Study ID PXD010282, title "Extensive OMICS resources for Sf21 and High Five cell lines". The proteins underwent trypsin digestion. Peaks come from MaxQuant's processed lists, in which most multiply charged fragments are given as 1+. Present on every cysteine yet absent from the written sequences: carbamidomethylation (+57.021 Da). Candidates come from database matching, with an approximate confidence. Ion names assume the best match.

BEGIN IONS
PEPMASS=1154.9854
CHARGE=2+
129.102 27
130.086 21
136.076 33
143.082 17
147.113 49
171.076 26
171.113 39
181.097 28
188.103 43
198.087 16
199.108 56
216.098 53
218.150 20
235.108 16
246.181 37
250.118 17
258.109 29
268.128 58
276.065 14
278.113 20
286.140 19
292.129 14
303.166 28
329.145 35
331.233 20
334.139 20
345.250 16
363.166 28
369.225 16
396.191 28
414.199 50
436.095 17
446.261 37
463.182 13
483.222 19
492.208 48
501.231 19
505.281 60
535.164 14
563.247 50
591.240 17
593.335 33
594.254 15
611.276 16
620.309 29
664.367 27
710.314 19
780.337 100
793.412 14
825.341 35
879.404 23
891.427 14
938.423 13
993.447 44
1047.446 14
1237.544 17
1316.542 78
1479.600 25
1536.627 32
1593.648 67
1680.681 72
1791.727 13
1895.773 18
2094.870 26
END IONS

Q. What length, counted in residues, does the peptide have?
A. The peptide is 20 residues long.

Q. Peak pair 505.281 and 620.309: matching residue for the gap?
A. With a residue mass of 115.027, aspartate (D) matches the gap of 115.028.

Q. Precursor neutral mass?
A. The value is 2307.956 Da, the product of (m/z − 1.00728) and 2.

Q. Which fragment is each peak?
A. 147.113 is y1 | 246.181 is y2 | 345.250 is y3 | 505.281 is y4 | 620.309 is y5 | 780.337 is y6 | 879.404 is y7 | 1479.600 is y11 | 1536.627 is y12 | 1593.648 is y13 | 1680.681 is y14 | 1895.773 is y16 | 1047.446 is y18²⁺ | 216.098 is b2 | 414.199 is b4 | 501.231 is b5 | 129.102 is y1-H2O | 130.086 is y1-NH3 | 1791.727 is y15-NH3 | 198.087 is b2-H2O | 396.191 is b4-H2O | 483.222 is b5-H2O | 611.276 is b6-H2O | 188.103 is a2 | 171.113 is int. TP-CO | 181.097 is int. TP-H2O | 199.108 is int. TP | 268.128 is int. PTS-H2O | 276.065 is int. CD | 278.113 is int. GGY | 286.140 is int. PTS | 436.095 is int. CDC | 535.164 is int. VCDC | 136.076 is imm(Y)

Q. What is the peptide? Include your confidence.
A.
1) NTPTSQSGGYYCNVCDCVVK	confident, 99%

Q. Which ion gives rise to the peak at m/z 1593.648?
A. m/z 1593.648 is y13: the last 13 residues (GGYYCNVCDCVVK), charge 1+.

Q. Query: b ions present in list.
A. b2, b4 and b5.

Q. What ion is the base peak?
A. The m/z 780.337 peak is y6, meaning the last 6 residues (CDCVVK), charge 1+.